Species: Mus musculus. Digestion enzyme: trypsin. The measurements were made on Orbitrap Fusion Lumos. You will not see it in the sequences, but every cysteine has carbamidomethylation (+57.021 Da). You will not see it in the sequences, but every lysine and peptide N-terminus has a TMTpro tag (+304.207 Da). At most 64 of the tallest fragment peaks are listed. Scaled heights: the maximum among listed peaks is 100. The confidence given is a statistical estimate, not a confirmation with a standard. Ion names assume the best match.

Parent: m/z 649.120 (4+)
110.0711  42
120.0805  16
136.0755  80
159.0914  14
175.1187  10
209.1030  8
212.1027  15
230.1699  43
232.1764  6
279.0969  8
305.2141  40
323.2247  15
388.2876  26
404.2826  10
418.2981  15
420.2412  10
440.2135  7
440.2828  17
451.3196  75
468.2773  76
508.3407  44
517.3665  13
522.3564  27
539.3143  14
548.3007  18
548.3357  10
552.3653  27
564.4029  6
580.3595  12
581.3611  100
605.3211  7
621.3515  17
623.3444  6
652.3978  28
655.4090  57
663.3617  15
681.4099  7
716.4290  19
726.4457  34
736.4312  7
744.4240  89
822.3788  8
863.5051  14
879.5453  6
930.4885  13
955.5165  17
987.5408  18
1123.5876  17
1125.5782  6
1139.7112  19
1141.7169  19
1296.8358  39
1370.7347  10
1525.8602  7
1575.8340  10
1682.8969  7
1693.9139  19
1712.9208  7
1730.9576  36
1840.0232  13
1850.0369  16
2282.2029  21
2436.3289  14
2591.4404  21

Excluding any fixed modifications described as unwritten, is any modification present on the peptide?
The answer is no.

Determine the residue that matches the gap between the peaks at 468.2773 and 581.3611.
With a residue mass of 113.0841, leucine or isoleucine (L/I) matches the gap of 113.0838.

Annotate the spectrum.
581.3611 b2
744.4240 b3
136.0755 Y immonium
468.2773 b1
451.3196 y1
655.4090 y3
508.3407 y2
110.0711 H immonium
305.2141 tag ion
1730.9576 b9
726.4457 y4
716.4290 a3
987.5408 internal PNIDKD
955.5165 b5
440.2828 a1
1850.0369 y11
120.0805 F immonium
663.3617 internal DKD
212.1027 internal PN
863.5051 y5
548.3357 internal DK
209.1030 internal HA
440.2135 internal PNID
1525.8602 y8
623.3444 b10^3

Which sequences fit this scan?
YLYPNIDKDHAFGK (0.99)

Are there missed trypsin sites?
1; cleavage was missed after K8.